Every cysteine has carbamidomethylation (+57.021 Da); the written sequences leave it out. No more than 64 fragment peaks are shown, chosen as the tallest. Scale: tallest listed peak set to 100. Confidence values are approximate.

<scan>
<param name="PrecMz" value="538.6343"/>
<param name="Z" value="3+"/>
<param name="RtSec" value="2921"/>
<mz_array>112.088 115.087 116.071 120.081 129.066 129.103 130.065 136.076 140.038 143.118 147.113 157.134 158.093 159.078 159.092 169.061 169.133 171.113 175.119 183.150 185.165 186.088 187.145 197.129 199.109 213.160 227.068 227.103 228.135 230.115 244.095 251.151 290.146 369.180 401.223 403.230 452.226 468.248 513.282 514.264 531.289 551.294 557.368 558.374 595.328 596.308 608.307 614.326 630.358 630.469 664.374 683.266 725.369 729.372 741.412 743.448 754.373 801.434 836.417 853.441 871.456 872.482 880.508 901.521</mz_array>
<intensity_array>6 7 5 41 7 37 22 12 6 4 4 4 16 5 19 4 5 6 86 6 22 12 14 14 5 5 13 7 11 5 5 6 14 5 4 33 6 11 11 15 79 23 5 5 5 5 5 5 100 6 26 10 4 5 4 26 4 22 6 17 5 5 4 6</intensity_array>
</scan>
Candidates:
  QEKVEVGTIVQLDR, 0.99
Modified residues: none
Intensity explained: 54%
Bonds covered: 7 of 13
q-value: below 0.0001
Protein: 50S ribosomal protein L21 (rplU, A0ACD4BAA8)
Location: 12-25
Observed mass: 1612.881 Da
Fragment assignments: {"175.12": "y1", "290.15": "y2", "403.23": "y3", "531.29": "y4", "630.36": "y5", "743.45": "y6", "901.52": "y8", "871.46": "b8", "158.09": "y1-NH3", "513.28": "y4-H2O", "514.26": "y4-NH3", "369.18": "b3-NH3", "468.25": "b4-NH3", "596.31": "b5-H2O", "853.44": "b8-H2O", "230.12": "a2", "159.08": "int GT", "185.17": "int IV-CO", "213.16": "int IV", "228.14": "int VQ", "112.09": "imm R-NH3"}

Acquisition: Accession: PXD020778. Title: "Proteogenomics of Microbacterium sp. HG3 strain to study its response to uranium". The sample comes from Microbacterium sp. Sample details: strain: HG3. Digestion was done with trypsin. Source instrument: Q Exactive HF.